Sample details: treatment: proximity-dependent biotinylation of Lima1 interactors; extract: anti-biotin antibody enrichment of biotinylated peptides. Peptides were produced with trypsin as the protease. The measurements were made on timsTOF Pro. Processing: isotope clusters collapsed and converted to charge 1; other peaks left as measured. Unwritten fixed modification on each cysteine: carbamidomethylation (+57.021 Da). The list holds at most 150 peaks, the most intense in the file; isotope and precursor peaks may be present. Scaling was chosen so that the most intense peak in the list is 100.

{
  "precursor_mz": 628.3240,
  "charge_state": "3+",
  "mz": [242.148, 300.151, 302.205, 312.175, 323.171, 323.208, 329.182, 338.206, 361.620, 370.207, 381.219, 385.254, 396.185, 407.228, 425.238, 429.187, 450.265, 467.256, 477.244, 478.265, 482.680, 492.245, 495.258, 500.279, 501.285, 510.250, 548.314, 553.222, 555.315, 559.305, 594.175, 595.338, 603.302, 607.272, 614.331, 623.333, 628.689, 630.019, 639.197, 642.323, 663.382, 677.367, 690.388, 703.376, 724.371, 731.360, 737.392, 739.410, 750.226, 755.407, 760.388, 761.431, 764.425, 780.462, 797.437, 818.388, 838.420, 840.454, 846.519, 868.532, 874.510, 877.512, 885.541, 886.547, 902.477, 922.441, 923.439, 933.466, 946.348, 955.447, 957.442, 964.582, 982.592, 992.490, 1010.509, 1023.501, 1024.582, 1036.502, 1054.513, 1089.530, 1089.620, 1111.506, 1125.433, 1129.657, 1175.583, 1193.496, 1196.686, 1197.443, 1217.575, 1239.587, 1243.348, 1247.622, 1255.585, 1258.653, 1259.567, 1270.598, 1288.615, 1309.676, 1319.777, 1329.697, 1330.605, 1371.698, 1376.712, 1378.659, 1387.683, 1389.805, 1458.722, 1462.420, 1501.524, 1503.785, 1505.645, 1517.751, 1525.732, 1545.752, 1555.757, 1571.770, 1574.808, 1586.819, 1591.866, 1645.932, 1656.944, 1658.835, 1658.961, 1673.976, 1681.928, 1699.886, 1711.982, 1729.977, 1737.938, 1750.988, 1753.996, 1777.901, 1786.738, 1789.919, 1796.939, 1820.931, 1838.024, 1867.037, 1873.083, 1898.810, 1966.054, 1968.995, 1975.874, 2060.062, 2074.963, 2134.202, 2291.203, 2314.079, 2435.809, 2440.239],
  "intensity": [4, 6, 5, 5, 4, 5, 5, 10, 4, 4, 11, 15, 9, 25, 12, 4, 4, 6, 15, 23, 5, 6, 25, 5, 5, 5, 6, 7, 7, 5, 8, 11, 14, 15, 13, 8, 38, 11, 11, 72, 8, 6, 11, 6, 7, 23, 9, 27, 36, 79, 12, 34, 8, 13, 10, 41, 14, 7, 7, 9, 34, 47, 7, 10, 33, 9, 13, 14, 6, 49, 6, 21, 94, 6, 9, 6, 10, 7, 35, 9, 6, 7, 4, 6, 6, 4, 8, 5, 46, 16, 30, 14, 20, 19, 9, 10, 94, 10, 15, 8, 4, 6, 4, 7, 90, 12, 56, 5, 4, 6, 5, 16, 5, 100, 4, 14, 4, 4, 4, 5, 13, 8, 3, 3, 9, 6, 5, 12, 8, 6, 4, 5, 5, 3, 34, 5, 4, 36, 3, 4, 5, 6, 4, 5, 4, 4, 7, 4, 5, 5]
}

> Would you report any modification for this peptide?
Affirmative: cyclisation to pyroglutamate on the N-terminus.

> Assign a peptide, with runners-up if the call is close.
* [Gln->pyro-Glu]-QILSAVAYVHSQGYAHR | 99%

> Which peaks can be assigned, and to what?
m/z 242.148: int AVA
m/z 312.175: y2
m/z 329.182: int SAVA
m/z 338.206: b3
m/z 407.228: b4-H2O
m/z 425.238: b4
m/z 429.187: int GYAH
m/z 478.265: b5-H2O
m/z 595.338: b6
m/z 603.302: y5
m/z 731.360: y6
m/z 818.388: y7
m/z 955.447: y8
m/z 1036.502: y9-H2O
m/z 1054.513: y9
m/z 1217.575: y10
m/z 1270.598: y11-H2O
m/z 1288.615: y11
m/z 1387.683: y12
m/z 1458.722: y13
m/z 1545.752: y14
m/z 1571.770: b15
m/z 1658.835: y15

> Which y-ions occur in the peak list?
y2, y5, y6, y7, y8, y9, y10, y11, y12, y13, y14 and y15.

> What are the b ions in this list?
b3, b4, b6 and b15.

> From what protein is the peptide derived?
Maternal embryonic leucine zipper kinase (Melk, Q61846), residues 115 to 131.